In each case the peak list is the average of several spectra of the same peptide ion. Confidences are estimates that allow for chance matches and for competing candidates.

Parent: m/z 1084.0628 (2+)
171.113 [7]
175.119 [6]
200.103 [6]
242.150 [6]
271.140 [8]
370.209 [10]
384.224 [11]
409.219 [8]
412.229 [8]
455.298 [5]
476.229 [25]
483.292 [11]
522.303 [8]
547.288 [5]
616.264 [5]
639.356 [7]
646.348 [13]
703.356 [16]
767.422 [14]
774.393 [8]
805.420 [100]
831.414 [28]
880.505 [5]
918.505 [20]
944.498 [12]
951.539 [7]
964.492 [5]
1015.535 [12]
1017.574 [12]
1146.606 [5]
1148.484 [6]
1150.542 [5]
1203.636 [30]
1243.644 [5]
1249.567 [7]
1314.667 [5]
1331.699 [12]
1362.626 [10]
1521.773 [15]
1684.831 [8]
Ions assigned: 175.119 = y1 +R; 409.219 = y3 +SF; 522.303 = y4 +I; 805.420 = y7 +PGE; 918.505 = y8 +I; 1017.574 = y9 +V; 1146.606 = y10 +E; 1203.636 = y11 +G; 1331.699 = y12 +Q; 1521.773 = y13 +W(kyn); 1684.831 = y14 +Y; 171.113 = b2 +VA; 242.150 = b3 +A; 370.209 = b4 +Q; 483.292 = b5 +L; 964.492 = b8 +YW(kyn)Q; 1150.542 = b10 +GE; 1314.667 = y12-NH3; 455.298 = a5; 200.103 = int(AQ); 271.140 = int(AAQ); 384.224 = int(AAQL)
Top hit: VAAQLYW(kyn)QGEVIPGEISFR, 0.99
Chemical formula: C100H151N25O29; Calculated mass: 2166.1110 Da; Backbone bonds with an ion: 14 of 18; Species: Escherichia coli; Order taken from the database: V1-A2, P13-E15, S17-F18

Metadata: The analysed material came from Escherichia coli. MS/MS fragmentation: HCD.